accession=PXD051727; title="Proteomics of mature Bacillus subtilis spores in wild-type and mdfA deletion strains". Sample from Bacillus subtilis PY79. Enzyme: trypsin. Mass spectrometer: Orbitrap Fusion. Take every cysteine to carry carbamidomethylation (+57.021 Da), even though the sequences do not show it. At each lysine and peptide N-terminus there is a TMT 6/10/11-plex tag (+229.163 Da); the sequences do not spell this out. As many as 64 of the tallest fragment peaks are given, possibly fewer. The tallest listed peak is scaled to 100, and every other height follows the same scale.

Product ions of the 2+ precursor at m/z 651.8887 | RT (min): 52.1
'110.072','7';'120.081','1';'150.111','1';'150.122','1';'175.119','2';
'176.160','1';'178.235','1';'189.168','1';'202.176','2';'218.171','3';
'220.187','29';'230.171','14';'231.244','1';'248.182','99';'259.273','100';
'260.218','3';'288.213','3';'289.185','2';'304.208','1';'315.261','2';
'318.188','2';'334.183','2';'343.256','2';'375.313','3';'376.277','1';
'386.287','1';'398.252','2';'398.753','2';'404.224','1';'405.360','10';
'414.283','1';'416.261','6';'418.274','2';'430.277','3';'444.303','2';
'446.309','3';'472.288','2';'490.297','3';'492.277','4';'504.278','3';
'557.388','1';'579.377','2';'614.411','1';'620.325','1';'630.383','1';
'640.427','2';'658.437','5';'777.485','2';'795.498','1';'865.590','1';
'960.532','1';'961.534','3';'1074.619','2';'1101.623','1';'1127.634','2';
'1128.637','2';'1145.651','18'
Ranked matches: {"LTITHFVSR": 0.90}
Modifications: only the fixed ones
Formula: C57[13C]4H100N15[15N]O15
Monoisotopic mass: 1301.7659 Da
Mass error: -2.3 ppm
Share of listed intensity explained: 11%
Bond coverage: 6 of 8
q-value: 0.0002
Source protein: Dihydrolipoyllysine-residue acetyltransferase component of acetoin cleaving system (acoC, O31550)
Residues: 227-235
Taxon: Bacillus subtilis
Order taken from the database: F6-S8
Peak annotations: [(110.072, "imm(H)"), (120.081, "imm(F)"), (175.119, "y1+"), (230.171, "cleaved tag"), (315.261, "a1+"), (343.256, "b1+"), (398.252, "b5++"), (444.303, "b2+"), (557.388, "b3+"), (640.427, "b4-H2O+"), (658.437, "b4+"), (777.485, "b5-H2O+"), (795.498, "b5+"), (960.532, "y8+")]